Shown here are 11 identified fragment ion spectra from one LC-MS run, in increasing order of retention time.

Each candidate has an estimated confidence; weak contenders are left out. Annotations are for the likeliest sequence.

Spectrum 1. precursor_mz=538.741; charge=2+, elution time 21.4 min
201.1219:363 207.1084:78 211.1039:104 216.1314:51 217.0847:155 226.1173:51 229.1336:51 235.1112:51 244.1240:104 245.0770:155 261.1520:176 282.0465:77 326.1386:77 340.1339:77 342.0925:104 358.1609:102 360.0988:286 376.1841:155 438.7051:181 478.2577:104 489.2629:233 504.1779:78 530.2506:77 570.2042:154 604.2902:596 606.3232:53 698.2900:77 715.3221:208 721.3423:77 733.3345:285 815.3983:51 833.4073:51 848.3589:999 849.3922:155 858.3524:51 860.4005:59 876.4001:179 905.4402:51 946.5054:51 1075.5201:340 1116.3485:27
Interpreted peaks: 848.36: y7+, 604.29: y5+, 201.12: a2+, 360.10: int. DED, 733.33: y6+, 489.26: y4+, 715.32: y6-H2O+, 261.15: y2+, 245.08: int. DE, 376.18: y3+, 570.20: b5-H2O+, 244.12: y2-NH3+, 211.10: b2-H2O+, 342.09: int. DED-H2O, 358.16: y6-H2O++, 326.14: b3-H2O+
ID: EVDEDLDNK 99%

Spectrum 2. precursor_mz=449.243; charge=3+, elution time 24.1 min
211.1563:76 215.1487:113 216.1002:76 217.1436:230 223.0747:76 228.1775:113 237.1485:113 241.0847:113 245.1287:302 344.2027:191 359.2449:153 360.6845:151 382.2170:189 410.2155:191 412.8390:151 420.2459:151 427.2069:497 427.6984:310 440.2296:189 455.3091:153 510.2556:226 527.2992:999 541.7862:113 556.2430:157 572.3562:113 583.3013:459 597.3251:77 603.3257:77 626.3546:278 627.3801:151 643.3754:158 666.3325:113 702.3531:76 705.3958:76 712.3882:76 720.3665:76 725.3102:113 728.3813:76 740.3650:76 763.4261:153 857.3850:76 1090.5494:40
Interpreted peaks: 527.30: b5+, 583.30: y5+, 626.35: b6+, 410.22: y7++, 382.22: b7++, 763.43: b7+, 360.68: y6++, 420.25: y4+, 228.18: a2+, 702.35: y6-H2O+, 720.37: y6+, 1090.55: y10+
ID: RVVGDVHYSSVK 90%

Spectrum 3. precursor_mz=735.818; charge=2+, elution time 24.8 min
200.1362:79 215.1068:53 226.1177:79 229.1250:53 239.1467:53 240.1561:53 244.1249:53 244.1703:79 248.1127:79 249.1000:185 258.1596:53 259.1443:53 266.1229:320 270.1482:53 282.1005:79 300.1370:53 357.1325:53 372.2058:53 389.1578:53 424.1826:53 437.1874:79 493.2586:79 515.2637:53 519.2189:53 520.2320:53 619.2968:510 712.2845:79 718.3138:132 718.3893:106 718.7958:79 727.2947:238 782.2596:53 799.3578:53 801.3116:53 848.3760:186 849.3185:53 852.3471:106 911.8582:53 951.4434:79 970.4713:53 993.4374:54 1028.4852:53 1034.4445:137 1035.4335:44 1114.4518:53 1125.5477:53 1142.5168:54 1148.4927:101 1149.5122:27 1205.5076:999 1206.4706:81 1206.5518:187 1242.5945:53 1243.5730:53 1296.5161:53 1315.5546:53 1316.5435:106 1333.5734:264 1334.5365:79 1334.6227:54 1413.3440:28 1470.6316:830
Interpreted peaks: 1205.51: y10+, 1470.63: precursor+, 619.30: y5+, 266.12: b2+, 1333.57: y11+, 727.29: precursor-NH3++, 848.38: y7+, 249.10: b2-NH3+, 1034.44: y8+, 852.35: b7+, 1316.54: y11-NH3+, 1148.49: y9+, 248.11: b2-H2O+, 437.19: b4+, 229.13: y2-NH3+, 389.16: y3-NH3+, 520.23: y4+, 1296.52: b11+, 1315.55: y11-H2O+
ID: HQGNWNDVNC(+57.02)AR 99%

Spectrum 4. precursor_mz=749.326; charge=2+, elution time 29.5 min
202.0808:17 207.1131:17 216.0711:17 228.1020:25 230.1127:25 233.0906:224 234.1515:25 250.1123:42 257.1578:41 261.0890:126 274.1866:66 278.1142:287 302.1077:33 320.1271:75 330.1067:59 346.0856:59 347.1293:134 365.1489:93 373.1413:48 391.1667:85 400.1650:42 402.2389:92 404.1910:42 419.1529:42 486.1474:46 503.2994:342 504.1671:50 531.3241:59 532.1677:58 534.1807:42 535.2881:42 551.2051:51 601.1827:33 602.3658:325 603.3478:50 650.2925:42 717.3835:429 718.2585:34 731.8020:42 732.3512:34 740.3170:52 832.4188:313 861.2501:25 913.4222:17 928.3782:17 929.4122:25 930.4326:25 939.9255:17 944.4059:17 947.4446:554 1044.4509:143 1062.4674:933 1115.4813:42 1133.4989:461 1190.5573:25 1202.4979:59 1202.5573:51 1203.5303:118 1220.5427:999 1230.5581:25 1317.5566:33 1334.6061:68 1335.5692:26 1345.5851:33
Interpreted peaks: 1220.54: y11+, 1062.47: y9+, 947.44: y8+, 1133.50: y10+, 717.38: y6+, 503.30: y4+, 602.37: y5+, 832.42: y7+, 278.11: b2+, 1044.45: y9-H2O+, 347.13: b3-H2O+, 261.09: b2-NH3+, 1203.53: y11-NH3+, 365.15: b3+, 402.24: y3+, 1334.61: y12+, 274.19: y2+, 740.32: precursor-H2O++, 551.21: b5+, 419.15: b4-NH3+, 534.18: b5-NH3+, 1115.48: y10-H2O+, 257.16: y2-NH3+, 1317.56: y12-NH3+, 230.11: int. TQ, 930.43: y8-NH3+, 202.08: int. NS
ID: YNSADDDDVTQVR 99%

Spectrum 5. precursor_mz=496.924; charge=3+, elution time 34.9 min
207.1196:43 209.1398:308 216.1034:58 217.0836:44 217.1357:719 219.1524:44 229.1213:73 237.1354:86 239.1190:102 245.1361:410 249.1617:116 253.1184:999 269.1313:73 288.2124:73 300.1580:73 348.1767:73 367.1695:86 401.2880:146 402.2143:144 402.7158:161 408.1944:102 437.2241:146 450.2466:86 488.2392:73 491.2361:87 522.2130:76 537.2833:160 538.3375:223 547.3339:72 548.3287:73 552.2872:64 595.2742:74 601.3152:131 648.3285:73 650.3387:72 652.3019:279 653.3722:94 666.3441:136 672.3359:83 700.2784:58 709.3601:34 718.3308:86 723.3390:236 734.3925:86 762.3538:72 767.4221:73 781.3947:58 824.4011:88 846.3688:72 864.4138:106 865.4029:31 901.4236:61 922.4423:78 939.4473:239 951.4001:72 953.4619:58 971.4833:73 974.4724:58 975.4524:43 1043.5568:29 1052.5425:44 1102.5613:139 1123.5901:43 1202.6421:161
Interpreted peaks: 209.14: a2+, 939.45: y8+, 538.34: y4+, 401.29: y3+, 653.37: y5+, 237.14: b2+, 922.44: y8-NH3+, 767.42: y6+, 951.40: b9+, 1052.54: y9+, 1123.59: y10+, 865.40: y7-NH3+
ID: HVEALGDNDHILR 99%

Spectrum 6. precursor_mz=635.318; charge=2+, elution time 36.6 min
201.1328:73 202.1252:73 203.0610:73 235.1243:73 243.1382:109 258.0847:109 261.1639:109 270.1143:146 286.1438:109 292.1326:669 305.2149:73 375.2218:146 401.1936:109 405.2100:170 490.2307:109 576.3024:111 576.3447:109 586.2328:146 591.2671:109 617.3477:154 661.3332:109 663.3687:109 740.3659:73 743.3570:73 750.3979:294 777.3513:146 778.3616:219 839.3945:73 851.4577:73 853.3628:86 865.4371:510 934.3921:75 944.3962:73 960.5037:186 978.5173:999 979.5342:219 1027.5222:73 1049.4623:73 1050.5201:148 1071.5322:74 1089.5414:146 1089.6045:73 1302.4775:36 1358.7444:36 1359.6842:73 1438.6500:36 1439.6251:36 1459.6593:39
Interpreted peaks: 978.52: y10+, 292.13: b2+, 865.44: y9+, 750.40: y8+, 960.50: y10-H2O+, 405.21: b3+, 1089.54: y11-NH3+, 576.34: y6+, 663.37: y7+
ID: YQLDSSASISAK 90%

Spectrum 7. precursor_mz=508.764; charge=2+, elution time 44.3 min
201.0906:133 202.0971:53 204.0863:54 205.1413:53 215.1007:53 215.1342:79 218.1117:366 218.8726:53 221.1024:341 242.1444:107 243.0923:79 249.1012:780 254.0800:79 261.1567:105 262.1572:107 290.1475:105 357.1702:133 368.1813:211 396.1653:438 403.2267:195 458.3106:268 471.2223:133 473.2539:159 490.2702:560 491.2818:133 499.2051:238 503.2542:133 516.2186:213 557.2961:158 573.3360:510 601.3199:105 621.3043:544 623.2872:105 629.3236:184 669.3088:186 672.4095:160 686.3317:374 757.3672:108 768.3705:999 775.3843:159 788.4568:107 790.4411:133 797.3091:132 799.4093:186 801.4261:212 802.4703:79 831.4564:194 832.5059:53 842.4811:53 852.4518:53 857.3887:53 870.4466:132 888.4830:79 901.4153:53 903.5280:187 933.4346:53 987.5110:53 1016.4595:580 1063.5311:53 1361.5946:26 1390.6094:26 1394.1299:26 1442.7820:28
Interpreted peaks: 686.33: b7+, 218.11: y2+, 499.21: b5-NH3+, 516.22: b5+, 669.31: b7-NH3+, 799.41: b8+, 201.09: y2-NH3+, 870.45: b9+, 852.45: b9-H2O+
ID: QAC(+57.02)GVIGIAQ 90%

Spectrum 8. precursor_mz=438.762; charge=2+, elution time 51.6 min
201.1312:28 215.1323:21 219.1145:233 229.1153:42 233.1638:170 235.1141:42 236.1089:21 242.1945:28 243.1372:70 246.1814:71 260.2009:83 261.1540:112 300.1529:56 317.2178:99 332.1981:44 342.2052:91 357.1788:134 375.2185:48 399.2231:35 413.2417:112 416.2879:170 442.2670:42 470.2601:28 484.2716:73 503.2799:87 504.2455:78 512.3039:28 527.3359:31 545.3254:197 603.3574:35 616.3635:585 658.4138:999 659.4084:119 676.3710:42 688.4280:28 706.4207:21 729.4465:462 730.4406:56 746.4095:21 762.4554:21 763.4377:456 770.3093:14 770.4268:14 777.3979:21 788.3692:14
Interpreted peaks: 658.41: y6+, 729.45: y7+, 219.11: b2+, 545.33: y5+, 416.29: y4+, 413.24: int. ALEV, 317.22: y3+, 342.21: int. LEV, 246.18: y2+, 300.15: int. EVA, 332.20: b3+, 399.22: int. EVAV
ID: FALEVAVK 99%

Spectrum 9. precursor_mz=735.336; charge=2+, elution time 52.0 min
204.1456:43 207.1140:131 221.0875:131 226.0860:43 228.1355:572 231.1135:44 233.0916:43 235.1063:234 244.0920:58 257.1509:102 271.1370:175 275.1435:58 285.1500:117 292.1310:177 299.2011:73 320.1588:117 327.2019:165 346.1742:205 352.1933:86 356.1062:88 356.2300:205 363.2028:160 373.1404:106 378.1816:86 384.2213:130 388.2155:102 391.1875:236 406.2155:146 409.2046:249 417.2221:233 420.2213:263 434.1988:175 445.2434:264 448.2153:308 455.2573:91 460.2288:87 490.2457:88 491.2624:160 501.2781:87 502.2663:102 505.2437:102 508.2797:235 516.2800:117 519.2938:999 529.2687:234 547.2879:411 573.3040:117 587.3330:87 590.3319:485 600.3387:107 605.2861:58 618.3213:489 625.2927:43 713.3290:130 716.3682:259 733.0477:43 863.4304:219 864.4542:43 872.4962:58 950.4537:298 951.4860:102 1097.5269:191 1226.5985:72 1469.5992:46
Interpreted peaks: 950.45: y8+, 716.37: y6+, 863.43: y7+, 1097.53: y9+, 373.14: b3+, 356.11: b3-NH3+, 587.33: y5+, 1226.60: y10+, 244.09: b2+, 605.29: y10-NH3++, 226.09: b2-H2O+
ID: ENEFSFENNAIR 90%

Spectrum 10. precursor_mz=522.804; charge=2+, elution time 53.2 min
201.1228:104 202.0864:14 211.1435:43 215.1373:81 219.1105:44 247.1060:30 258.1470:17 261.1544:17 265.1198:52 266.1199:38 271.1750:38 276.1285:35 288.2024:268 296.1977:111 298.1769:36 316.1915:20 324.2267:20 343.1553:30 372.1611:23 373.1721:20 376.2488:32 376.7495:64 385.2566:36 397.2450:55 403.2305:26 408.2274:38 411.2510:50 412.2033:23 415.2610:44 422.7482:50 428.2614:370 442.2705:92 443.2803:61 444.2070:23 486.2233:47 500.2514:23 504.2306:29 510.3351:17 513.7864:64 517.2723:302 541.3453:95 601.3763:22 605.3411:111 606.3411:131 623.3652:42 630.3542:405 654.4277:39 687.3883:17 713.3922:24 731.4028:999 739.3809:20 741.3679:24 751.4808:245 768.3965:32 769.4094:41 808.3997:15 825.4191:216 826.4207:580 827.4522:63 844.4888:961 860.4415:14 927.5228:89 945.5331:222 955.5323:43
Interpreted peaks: 731.40: y6+, 844.49: y7+, 630.35: y5+, 517.27: y4+, 288.20: y2+, 945.53: y8+, 296.20: b3-H2O+, 201.12: b2+, 927.52: y8-H2O+, 215.14: int. TL, 827.45: y7-NH3+, 397.25: b4-H2O+, 422.75: y7++, 271.18: y2-NH3+, 403.23: y3+, 713.39: y6-H2O+, 444.21: int. TIND, 500.25: y4-NH3+
ID: VTLTINDLR 99%

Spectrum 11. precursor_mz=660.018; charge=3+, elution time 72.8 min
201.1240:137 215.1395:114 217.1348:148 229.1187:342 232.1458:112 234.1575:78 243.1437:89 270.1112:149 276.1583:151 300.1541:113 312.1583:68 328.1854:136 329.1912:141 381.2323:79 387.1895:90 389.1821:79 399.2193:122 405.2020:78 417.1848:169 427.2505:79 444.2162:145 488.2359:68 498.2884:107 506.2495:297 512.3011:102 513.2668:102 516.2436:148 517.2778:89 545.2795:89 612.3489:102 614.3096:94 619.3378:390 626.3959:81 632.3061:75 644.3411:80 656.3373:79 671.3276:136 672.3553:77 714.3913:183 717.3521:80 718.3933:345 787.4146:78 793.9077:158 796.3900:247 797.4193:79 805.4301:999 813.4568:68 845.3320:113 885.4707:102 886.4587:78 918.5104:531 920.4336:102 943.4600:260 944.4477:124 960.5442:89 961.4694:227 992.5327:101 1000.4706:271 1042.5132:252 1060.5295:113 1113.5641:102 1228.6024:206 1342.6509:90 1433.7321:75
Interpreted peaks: 805.43: y7+, 918.51: y8+, 619.34: y5+, 718.39: y6+, 506.25: y4+, 943.46: b9-H2O+, 1042.51: b10-H2O+, 796.39: b8-H2O+, 961.47: b9+, 276.16: y2+, 516.24: int. PGDFV, 201.12: int. SL, 944.45: b9-NH3+, 215.14: int. LT, 1060.53: b10+, 387.19: y3-H2O+, 405.20: y3+, 787.41: b15++, 1433.73: y13+, 312.16: b3-H2O+, 488.24: y4-H2O+
ID: ESLSKPGDFVLSVLTEEK 99%

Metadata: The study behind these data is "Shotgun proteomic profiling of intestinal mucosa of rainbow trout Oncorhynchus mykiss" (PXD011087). Derived from Oncorhynchus mykiss. Rainbow trout were bath-exposed to Yersinia ruckeri biotype 1 (CSF007-82) or biotype 2 (A7959-11), or mock-exposed to sterile broth, and the posterior intestinal mucosa was sampled to profile proteome changes. Pools of three fish form three biological replicates per group; these runs are the information-dependent acquisition runs at 3 days post exposure. The sample: material: posterior intestinal mucosa; treatment: Yersinia ruckeri biotype 2 (A7959-11) bath exposure; time: 3 days post exposure; extract: FASP tryptic digest. Peptides were produced with trypsin as the protease. Acquisition instrument: TripleTOF 5600.